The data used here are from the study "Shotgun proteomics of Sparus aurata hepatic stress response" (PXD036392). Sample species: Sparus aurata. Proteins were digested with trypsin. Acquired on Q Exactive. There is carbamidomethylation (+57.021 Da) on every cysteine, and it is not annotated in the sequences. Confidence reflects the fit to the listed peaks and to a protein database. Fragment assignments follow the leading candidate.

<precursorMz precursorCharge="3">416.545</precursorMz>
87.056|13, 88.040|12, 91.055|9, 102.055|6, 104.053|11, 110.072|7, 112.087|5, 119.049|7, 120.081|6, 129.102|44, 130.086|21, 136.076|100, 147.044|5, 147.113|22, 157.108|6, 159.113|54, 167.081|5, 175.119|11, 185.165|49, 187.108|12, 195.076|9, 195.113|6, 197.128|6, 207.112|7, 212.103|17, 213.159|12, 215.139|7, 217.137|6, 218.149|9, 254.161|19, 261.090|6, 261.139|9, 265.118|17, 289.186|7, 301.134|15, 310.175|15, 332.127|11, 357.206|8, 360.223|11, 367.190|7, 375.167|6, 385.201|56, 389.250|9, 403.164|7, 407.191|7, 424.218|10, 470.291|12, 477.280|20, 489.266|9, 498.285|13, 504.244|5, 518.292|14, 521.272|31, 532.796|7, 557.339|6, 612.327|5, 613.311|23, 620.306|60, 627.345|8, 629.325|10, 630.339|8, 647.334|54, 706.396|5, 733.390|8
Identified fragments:
- 147.113: y1 +K
- 310.175: y2 +Y
- 424.218: y3 +N
- 521.272: y4 +P
- 261.139: y4^2+
- 254.161: b2 +RP
- 385.201: b3 +M
- 498.285: b4 +I
- 613.311: b5 +D
- 129.102: y1-H2O
- 130.086: y1-NH3
- 407.191: y3-NH3
- 504.244: y4-NH3
- 367.190: b3-H2O
- 357.206: a3
- 470.291: a4
- 375.167: PNY internal
- 87.056: imm. N
- 88.040: imm. D
- 104.053: imm. M
- 112.087: imm. R-NH3
- 136.076: imm. Y
Peptide: RPMIDNPNYK [0.99]
Modified residues: none; Cleavages seen: 8 of 9; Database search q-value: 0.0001; Protein match: Calnexin (CANX, A0A671UDM8); Position in protein: 391-400; Protein's organism: Sparus aurata; Order not fixed by the main ion series: R1-P2
Likely also present: VIMEAAAK, 2+, precursor 416.73. Ions: b2 213.159, y2 218.149, y3 289.186, y4 360.223, y5 489.266, y6 620.306, y7 733.390